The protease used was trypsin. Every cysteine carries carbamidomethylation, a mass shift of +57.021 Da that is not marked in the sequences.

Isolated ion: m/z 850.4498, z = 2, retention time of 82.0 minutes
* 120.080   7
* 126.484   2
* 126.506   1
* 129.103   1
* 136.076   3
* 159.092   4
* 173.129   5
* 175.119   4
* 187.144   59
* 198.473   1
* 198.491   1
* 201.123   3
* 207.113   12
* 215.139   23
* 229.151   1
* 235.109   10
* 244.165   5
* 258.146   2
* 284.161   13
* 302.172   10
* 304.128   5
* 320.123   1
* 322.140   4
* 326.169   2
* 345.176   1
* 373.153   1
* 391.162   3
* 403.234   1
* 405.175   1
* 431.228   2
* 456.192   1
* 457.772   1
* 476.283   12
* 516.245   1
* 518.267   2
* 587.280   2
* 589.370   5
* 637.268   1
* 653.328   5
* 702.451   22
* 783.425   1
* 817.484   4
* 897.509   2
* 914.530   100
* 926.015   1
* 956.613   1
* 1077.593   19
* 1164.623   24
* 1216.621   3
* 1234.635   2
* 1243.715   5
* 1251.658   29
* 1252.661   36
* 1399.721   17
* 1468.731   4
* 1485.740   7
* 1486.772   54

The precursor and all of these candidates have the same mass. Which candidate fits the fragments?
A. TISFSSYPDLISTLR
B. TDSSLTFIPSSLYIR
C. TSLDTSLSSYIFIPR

Result: A, TISFSSYPDLISTLR.

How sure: 99%
Labelled peaks:
120.080  F immonium
136.076  Y immonium
173.129  internal IS-CO
175.119  y1
187.144  a2
201.123  internal IS
207.113  internal SF-CO
215.139  b2
235.109  internal SF
284.161  b3-H2O
302.172  b3
304.128  internal SFS-H2O
322.140  internal SFS
326.169  internal PDL
431.228  b4-H2O
457.772  y8 2+
476.283  y4
589.370  y5
702.451  y6
817.484  y7
897.509  y8-NH3
914.530  y8
1077.593  y9
1164.623  y10
1234.635  y11-NH3
1251.658  y11
1252.661  y11 isotope
1468.731  y13-NH3